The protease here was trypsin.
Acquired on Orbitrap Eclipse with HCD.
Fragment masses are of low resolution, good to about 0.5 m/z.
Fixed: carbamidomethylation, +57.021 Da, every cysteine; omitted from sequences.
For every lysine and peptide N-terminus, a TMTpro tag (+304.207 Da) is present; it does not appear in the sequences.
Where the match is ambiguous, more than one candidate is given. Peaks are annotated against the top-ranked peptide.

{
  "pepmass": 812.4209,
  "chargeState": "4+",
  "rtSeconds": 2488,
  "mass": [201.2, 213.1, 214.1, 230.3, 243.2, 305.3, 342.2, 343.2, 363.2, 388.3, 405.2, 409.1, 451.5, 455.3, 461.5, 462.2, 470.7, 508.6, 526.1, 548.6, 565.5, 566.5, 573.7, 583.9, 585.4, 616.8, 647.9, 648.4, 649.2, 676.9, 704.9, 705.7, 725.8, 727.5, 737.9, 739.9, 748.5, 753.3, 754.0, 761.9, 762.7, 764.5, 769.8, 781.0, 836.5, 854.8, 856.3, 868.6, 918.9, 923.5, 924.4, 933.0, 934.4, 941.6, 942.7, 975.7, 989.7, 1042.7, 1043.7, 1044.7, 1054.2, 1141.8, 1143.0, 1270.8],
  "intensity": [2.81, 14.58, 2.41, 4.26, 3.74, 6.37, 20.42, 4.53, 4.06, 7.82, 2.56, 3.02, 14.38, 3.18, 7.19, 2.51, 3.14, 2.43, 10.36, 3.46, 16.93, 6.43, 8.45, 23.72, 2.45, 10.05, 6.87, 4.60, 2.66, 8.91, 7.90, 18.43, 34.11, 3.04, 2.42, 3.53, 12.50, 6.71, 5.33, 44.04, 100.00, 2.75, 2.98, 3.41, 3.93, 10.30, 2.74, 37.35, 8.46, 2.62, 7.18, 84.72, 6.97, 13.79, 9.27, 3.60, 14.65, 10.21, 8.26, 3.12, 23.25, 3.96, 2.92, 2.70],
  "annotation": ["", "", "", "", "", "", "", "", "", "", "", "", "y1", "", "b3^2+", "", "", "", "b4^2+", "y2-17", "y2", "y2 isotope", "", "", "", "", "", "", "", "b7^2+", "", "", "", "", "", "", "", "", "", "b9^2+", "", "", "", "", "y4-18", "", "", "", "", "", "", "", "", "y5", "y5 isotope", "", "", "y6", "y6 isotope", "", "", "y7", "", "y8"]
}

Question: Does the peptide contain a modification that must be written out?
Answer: The answer is no.

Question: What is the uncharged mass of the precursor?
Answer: First m/z − 1.00728, then × 4: 3245.654 Da.

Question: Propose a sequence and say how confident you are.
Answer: KAIEDEGGNPDEIEVTSECNK
Confidence in the match: confident, 99%

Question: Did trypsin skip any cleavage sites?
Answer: After K1; 1 in total.

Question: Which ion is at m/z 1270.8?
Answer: At m/z 1270.8 the ion is y8, which denotes the last 8 residues (EVTSECNK), charge 1+.

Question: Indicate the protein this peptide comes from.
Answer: Scaffold attachment factor B1 (Safb, D3YXK2), residues 63 to 83.

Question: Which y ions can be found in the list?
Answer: y1, y2, y5, y6, y7 and y8.